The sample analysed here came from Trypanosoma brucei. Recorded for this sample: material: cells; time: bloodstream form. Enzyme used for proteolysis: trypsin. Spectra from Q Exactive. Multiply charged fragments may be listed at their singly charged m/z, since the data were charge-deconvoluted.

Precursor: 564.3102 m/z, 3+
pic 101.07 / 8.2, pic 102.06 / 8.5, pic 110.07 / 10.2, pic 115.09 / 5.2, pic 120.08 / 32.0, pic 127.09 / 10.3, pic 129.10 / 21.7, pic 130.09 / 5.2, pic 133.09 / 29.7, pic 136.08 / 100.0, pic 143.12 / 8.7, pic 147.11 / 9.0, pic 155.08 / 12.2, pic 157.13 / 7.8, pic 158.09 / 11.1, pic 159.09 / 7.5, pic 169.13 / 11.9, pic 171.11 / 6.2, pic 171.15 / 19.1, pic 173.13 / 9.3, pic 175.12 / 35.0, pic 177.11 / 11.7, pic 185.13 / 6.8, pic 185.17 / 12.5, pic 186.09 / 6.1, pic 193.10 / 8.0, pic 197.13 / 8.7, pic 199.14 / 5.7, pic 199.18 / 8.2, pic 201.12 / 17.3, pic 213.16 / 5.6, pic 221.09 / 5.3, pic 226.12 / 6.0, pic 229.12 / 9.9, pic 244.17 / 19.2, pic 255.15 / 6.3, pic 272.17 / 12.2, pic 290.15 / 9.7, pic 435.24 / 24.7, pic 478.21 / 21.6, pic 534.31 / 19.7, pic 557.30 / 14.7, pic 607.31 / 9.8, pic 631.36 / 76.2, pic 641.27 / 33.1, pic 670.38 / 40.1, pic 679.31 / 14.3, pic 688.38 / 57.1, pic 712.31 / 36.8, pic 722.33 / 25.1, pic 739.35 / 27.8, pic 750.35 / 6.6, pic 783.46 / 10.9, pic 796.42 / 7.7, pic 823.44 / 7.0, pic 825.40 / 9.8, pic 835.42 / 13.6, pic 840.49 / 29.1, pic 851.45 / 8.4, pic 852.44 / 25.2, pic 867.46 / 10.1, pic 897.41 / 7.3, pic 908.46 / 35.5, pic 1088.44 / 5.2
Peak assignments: 102.06 [Imm-E], 127.09 [int(GP-CO)], 136.08 [Imm-Y], 143.12 [int(IG-CO)], 155.08 [int(GP)], 158.09 [y1-NH3], 169.13 [int(PV-CO)], 171.11 [int(IG)], 175.12 [y1], 193.10 [int(GY-CO)], 197.13 [int(PV)], 221.09 [int(GY)], 255.15 [y2-NH3], 272.17 [y2], 435.24 [y3], 534.31 [y4], 557.30 [b5], 631.36 [y5], 670.38 [b6], 688.38 [y6], 783.46 [b7], 840.49 [b8], 851.45 [y7], 908.46 [y8]
Likeliest peptide: KGEELLIGYGPVYPR
Conf.: 99%
PTMs: none; Elemental formula: C79H123N19O22; Bond coverage: 10 of 14; Protein: SET domain-containing protein (Tb03.3K10.450, Q57V49); Residues: 313-327; Organism: Trypanosoma brucei; Observed mass: 1689.909 Da; Order not fixed by the main ion series: K1-L5